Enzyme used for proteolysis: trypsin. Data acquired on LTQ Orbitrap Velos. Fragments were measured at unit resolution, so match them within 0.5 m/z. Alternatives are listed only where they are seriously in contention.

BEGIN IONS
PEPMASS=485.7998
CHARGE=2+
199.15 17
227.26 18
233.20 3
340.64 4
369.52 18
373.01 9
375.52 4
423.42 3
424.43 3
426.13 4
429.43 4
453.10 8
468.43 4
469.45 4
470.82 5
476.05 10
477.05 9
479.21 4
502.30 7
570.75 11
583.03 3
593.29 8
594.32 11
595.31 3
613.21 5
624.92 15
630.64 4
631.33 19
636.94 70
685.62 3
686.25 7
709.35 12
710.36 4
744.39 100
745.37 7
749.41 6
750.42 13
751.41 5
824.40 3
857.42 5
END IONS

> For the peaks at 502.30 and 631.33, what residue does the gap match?
Measured gap 129.03 versus residue mass 129.04: a match to glutamate (E).

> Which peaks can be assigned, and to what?
y4 = 502.30, y5 +E = 631.33, y6 +L = 744.39, y6(2+) = 373.01, y7 +L = 857.42, y7(2+) = 429.43, b2 +LL = 227.26, b7 = 824.40, a2 = 199.15, y6 M+1 = 745.37

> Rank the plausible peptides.
LLLENQIK - almost certain, 99%

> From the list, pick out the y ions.
y4, y5, y6 and y7.